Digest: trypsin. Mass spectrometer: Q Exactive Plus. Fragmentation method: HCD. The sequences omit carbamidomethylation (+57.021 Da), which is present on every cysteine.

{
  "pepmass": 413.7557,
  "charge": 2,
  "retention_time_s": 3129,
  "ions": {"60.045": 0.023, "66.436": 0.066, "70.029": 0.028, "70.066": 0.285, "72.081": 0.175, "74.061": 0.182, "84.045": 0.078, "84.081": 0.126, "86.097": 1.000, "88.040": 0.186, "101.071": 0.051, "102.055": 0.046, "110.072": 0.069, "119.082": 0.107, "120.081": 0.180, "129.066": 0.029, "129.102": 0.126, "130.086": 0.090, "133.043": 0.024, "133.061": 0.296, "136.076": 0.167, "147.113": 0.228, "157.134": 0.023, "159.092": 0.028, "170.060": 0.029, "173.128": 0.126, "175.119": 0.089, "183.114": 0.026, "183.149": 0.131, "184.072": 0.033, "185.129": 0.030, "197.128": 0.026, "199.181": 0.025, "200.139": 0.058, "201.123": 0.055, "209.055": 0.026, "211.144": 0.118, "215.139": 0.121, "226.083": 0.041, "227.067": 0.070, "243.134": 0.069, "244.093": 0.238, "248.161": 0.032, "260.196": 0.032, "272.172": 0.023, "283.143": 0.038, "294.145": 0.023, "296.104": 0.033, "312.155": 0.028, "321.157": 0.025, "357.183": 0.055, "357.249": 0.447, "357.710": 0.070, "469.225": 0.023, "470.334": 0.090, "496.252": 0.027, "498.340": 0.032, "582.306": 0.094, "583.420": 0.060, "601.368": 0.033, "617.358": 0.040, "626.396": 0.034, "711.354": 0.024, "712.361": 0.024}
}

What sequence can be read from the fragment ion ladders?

Precursor m/z = 413.7557, charge = 2+, neutral mass = 825.497 Da.

In the y series, reading runs from the C-terminus and begins at water plus a proton (19.018):
y1 147.113: +128.095 = K
y2 260.196: +113.083 = L/I
y3 357.249: +97.053 = P
y4 470.334: +113.085 = L/I
y5 583.420: +113.086 = L/I
From the final y ion to the whole peptide (MH+): 243.08 = a gap that fits D + Q, or E + N, or G + W (order open)

That gives {243.08}LLPLK; these steps do not settle the rest. Each L may be isoleucine.

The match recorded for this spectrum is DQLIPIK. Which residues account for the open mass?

- DQ: calculated 243.086, observed 243.08
Total: 825.496 Da calculated, 825.497 Da from the precursor.

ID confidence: firm
Peak labels:
  147.113 y1
  260.196 y2
  357.249 y3
  470.334 y4
  583.420 y5
  244.093 b2
  129.102 y1-H2O
  130.086 y1-NH3
  226.083 b2-H2O
  227.067 b2-NH3
  88.040 a1
  183.149 internal IP-CO
  211.144 internal IP
  70.066 imm P
  84.045 imm Q-NH3
  84.081 imm K-NH3
  86.097 imm L/I
  101.071 imm Q